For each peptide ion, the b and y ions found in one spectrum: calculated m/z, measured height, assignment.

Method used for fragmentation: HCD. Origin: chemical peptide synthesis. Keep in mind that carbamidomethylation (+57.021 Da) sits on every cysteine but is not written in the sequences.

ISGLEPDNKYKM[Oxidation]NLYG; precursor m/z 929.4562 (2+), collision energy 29
201.123 20 b2
239.103 19 y2
258.145 100 b3
352.187 3 y3
371.229 38 b4
500.271 61 b5
573.784 5 y9 2+
613.265 4 y5
623.327 4 b11 2+
679.824 49 y11 2+
696.845 7 b12 2+
712.351 9 b7
741.360 19 y6
744.345 8 y12 2+
753.867 33 b13 2+
810.409 48 b14 2+
826.394 4 b8
829.398 27 y14 2+
872.914 23 y15 2+
891.940 24 b15 2+
904.423 15 y7
954.489 6 b9
1032.518 6 y8
1117.552 14 b10
1146.561 14 y9
1245.647 13 b11
1261.588 5 y10
1358.641 99 y11
1487.683 10 y12

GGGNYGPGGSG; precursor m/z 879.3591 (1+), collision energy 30
172.072 3 b3
220.093 3 y3
277.114 2 y4
286.115 5 b4
374.167 100 y5
431.188 70 y6
449.178 9 b5
506.199 6 b6
594.252 18 y7
603.252 14 b7
660.274 12 b8
708.295 17 y8
717.295 12 b9
765.316 13 y9
804.327 12 b10
822.338 4 y10

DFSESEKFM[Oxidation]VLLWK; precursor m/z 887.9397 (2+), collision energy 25
147.113 27 y1
263.103 20 b2
333.192 100 y2
350.135 11 b3
446.276 49 y3
479.177 6 b4
559.229 5 b9 2+
559.360 19 y4
566.209 9 b5
608.763 15 b10 2+
648.855 16 y10 2+
658.429 8 y5
665.305 19 b11 2+
695.252 8 b6
713.376 11 y11 2+
721.847 9 b12 2+
756.892 45 y12 2+
805.464 7 y6
814.887 10 b13 2+
830.426 58 y13 2+
952.532 27 y7
970.415 7 b8
1080.627 19 y8
1117.451 8 b9
1209.670 14 y9
1216.519 16 b10
1296.702 18 y10
1329.603 27 b11
1442.687 54 b12
1512.777 5 y12
1628.766 15 b13

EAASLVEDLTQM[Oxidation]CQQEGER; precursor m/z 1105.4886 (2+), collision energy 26
175.119 30 y1
201.087 5 b2
272.124 4 b3
304.162 7 y2
359.156 10 b4
361.183 80 y3
472.240 40 b5
490.226 58 y4
571.309 48 b6
618.284 46 y5
700.351 23 b7
746.343 31 y6
815.378 34 b8
820.338 6 y13 2+
869.872 17 y14 2+
906.373 74 y7
926.414 12 y15 2+
928.462 35 b9
969.930 20 y16 2+
1005.449 13 y17 2+
1029.510 22 b10
1053.409 92 y8
1157.568 11 b11
1181.467 76 y9
1282.515 100 y10
1304.604 15 b12
1395.599 27 y11
1510.626 49 y12
1592.693 4 b14
1639.669 43 y13
1738.737 16 y14

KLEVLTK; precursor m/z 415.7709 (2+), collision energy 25
147.113 25 y1
242.186 5 b2
248.160 20 y2
361.245 9 y3
371.229 3 b3
460.313 13 y4
470.297 5 b4
583.381 12 b5
589.356 59 y5
684.429 15 b6
702.440 100 y6

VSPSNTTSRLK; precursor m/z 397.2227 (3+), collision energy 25
187.108 16 b2
410.238 2 y7 2+
453.754 9 y8 2+
502.280 100 y9 2+
503.330 4 y4
545.796 33 y10 2+
604.378 4 y5
705.425 3 y6
819.468 4 y7
906.500 5 y8

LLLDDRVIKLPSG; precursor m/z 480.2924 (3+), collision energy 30
163.071 3 y2
227.175 19 b2
260.124 84 y3
373.208 11 y4
435.282 5 y8 2+
469.787 3 b8 2+
492.795 31 y9 2+
501.303 3 y5
533.835 5 b9 2+
550.309 19 y10 2+
606.851 100 y11 2+
663.393 38 y12 2+
825.483 3 b7
1066.662 12 b9

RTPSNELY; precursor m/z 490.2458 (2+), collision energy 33
182.081 26 y1
258.156 4 b2
295.165 4 y2
343.167 3 b6 2+
442.241 6 b4
556.284 26 b5
685.326 100 b6
798.410 19 b7

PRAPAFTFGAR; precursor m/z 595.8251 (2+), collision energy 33
175.119 62 y1
246.156 3 y2
254.161 84 b2
303.178 5 y3
325.198 20 b3
371.206 5 b7 2+
433.730 8 y8 2+
450.246 7 y4
469.248 4 y9 2+
473.251 12 b9 2+
493.288 6 b5
547.299 24 y10 2+
551.294 10 y5
640.357 14 b6
698.362 12 y6
741.404 14 b7
769.399 9 y7
866.452 86 y8
888.473 11 b8
937.489 100 y9
945.494 15 b9
1016.531 23 b10

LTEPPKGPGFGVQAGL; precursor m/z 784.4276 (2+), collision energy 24
132.102 5 y1
189.123 8 y2
215.139 10 b2
260.160 12 y3
344.182 7 b3
388.219 16 y4
441.234 2 b4
538.287 1 b5
541.287 7 b11 2+
544.309 2 y6
590.822 9 b12 2+
612.840 100 y13 2+
654.851 29 b13 2+
666.382 2 b6
677.362 8 y14 2+
690.370 37 b14 2+
691.377 2 y7
718.880 17 b15 2+
723.404 3 b7
727.886 2 y15 2+
845.452 3 y9
877.478 2 b9
902.473 3 y10
1024.546 4 b10
1081.568 7 b11
1127.621 4 y12
1180.636 19 b12
1224.674 15 y13
1308.695 8 b13
1353.716 2 y14